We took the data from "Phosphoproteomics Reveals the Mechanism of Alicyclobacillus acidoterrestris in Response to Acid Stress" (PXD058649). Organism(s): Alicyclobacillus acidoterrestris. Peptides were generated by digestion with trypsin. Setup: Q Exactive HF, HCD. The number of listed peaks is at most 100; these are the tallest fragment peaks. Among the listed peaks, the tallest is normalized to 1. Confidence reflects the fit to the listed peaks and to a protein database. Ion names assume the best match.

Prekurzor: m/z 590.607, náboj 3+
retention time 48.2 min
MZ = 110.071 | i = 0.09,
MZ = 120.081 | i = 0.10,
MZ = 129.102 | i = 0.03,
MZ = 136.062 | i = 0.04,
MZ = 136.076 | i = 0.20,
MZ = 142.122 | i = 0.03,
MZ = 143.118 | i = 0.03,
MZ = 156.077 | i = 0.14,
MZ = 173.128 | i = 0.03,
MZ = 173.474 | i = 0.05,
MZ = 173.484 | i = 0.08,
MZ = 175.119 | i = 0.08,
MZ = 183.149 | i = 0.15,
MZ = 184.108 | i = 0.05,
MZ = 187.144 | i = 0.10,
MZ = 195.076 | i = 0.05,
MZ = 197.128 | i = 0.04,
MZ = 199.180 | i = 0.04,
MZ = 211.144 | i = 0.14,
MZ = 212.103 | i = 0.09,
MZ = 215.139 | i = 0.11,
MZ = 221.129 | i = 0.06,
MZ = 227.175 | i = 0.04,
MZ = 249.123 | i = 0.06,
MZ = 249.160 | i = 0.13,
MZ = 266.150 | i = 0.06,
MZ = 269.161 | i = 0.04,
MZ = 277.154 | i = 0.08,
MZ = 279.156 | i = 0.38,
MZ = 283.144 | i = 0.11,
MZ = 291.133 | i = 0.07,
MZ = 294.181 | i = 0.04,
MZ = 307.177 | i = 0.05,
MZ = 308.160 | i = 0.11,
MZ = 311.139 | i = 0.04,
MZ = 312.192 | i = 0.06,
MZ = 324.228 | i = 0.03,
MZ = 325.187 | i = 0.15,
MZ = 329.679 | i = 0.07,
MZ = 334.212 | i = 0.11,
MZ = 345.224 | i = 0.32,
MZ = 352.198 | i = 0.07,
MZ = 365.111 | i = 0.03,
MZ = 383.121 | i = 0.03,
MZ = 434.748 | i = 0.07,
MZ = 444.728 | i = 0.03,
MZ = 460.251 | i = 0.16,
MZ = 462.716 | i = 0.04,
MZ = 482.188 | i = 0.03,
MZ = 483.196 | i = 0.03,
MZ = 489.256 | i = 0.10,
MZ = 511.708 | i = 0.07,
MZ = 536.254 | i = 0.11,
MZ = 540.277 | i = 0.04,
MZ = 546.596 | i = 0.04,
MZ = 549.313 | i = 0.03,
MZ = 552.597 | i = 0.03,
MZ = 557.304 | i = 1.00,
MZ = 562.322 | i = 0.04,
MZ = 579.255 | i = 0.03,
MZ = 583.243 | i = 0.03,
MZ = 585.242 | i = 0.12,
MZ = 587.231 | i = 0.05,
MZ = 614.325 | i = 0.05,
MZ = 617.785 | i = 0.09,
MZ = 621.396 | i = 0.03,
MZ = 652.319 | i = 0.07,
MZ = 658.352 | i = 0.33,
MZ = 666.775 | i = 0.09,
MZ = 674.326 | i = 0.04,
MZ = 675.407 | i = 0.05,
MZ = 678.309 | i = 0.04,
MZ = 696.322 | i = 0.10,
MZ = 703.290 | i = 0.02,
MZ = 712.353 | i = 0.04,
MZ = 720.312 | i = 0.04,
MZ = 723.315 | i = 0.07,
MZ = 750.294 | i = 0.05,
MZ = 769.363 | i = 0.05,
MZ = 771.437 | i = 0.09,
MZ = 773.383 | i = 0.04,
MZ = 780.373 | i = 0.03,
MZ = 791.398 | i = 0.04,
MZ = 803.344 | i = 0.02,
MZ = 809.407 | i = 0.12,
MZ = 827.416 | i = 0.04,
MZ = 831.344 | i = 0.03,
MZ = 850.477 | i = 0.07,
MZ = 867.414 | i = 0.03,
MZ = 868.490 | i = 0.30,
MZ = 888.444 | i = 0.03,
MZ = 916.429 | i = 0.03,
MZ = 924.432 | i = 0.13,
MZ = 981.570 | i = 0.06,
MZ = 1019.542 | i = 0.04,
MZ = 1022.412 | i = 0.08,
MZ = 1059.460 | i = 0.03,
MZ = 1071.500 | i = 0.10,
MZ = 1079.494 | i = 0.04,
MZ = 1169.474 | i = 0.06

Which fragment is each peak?
y1 +H = 156.08; y2 +L = 269.16; y4 +HT[Phospho] = 587.23; y5 +Y = 750.29; y7^2 +SQ = 483.20; y8 +G = 1022.41; y8^2 = 511.71; y9 +F = 1169.47; y9^2 = 585.24; y10^2 +Y = 666.78; y11^2 +L = 723.32; b2 +NP = 212.10; b3 +L = 325.19; y3-H3PO4 = 352.20; y4-H3PO4 = 489.26; y5-H3PO4 = 652.32; y6-H3PO4 = 780.37; y7-H3PO4 = 867.41; y8-H3PO4 = 924.43; y8-H3PO4^2 = 462.72; y9-H3PO4 = 1071.50; y9-H3PO4^2 = 536.25; y10-H3PO4^2 = 617.79; y11-H3PO4^2 = 674.33; b2-NH3 = 195.08; b3-H2O = 307.18; b3-NH3 = 308.16; a2 = 184.11; int. PLL = 324.23; Imm-H = 110.07; Imm-F = 120.08; Imm-Y = 136.08

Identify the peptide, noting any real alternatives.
{"NPLLYFGSQYHT[Phospho]LH": "secure"}

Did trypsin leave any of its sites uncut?
Zero.